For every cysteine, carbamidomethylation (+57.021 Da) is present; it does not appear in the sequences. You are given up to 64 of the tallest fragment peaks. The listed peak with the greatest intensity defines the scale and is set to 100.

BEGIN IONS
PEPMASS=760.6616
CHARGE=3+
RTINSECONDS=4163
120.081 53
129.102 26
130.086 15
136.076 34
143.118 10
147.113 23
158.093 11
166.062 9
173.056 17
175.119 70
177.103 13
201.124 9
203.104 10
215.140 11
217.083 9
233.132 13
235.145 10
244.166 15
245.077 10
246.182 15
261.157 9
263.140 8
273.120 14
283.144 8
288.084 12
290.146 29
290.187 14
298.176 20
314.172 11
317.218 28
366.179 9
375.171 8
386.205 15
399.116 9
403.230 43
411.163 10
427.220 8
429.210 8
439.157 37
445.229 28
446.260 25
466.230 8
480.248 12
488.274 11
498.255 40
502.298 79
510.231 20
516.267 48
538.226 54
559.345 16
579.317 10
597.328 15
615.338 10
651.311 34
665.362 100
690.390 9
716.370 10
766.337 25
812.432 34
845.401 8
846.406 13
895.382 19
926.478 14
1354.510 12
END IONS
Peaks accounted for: 175.119 y1, 290.146 y2, 403.230 y3, 502.298 y4, 665.362 y5, 812.432 y6, 926.478 y7, 173.056 b2, 439.157 b4, 538.226 b5, 651.311 b6, 766.337 b7, 895.382 b8, 1354.510 b13, 158.093 y1-NH3, 273.120 y2-NH3, 386.205 y3-NH3, 411.163 a4, 510.231 a5, 217.083 internal-DQ(deam)-CO, 235.145 internal-YV-CO, 245.077 internal-DQ(deam), 263.140 internal-YV, 288.084 internal-GDD, 366.179 internal-EHV, 120.081 immonium F, 136.076 immonium Y
Putative peptide: DGEHVIDQ(deam)GDDGDNFYVIDR
Estimated confidence: 99%
Modifications: deamidation on Q8
Molecular formula: C96H138N26O39
Calculated mass: 2278.9614 Da
Matched intensity: 59%
Organism: Homo sapiens
Residues the ladder does not order: D1-G2, E3-H4, G9-D13

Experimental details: Organism(s): Homo sapiens. Experimental condition: clinical group: histologically normal; time: fetal; material: brain; extract: basic reversed-phase peptide fractionation; method: basic reversed-phase fractionation, LTQ Orbitrap Elite; fraction: 01. Proteolysis: trypsin. Fragmented by HCD.